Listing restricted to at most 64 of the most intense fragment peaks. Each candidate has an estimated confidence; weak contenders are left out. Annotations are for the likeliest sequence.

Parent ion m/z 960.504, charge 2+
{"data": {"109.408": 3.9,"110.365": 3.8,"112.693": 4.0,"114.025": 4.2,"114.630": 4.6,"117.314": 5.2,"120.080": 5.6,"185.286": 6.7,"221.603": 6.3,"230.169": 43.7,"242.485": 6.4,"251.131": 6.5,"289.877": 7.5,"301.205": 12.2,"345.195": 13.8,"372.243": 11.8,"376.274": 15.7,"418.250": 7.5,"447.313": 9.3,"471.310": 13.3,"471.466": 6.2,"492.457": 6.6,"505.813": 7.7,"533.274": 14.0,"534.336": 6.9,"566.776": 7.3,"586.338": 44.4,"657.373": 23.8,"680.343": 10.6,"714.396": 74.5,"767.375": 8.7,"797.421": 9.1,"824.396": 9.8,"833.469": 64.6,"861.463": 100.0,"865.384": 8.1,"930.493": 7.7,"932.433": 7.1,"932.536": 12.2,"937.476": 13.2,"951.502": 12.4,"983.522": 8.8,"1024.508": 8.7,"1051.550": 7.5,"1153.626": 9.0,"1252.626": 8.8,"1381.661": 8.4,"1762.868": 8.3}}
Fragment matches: y1 +K(+229.16) (376.274), y4 +EEY (797.421), y6 +SV (983.522), y8 +GL (1153.626), b1 +(+229.16)-D (345.195), b3 +TS (533.274), b4 +F (680.343), b5 +S (767.375), b6 +G (824.396), b7 +L (937.476), b8 +S (1024.508), b10 +VE (1252.626), b11 +E (1381.661), a2 (418.250), precursor-H2O^2 (951.502), immonium F (120.080), whole tag (230.169)
ID: (+229.16)-DTSFSGLSVEEYK(+229.16) (confident)
Modifications: a TMT 6/10/11-plex tag on the N-terminus and a TMT 6/10/11-plex tag on K13
Bond coverage: 11 of 12
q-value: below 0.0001
From protein: Mitochondrial nucleoid factor 1 (UQCC2, A0ABI7YS05)
Residues: 77-89
Species: Felis catus
Neutral mass: 1918.993 Da
Order not shown by the fragments: T2-S3

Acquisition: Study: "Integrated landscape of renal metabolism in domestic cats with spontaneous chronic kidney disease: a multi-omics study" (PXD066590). Taxon: Felis catus. Experimental condition: material: kidney cortex. Proteolysis was carried out with trypsin. The measurements were made on Orbitrap Fusion Lumos.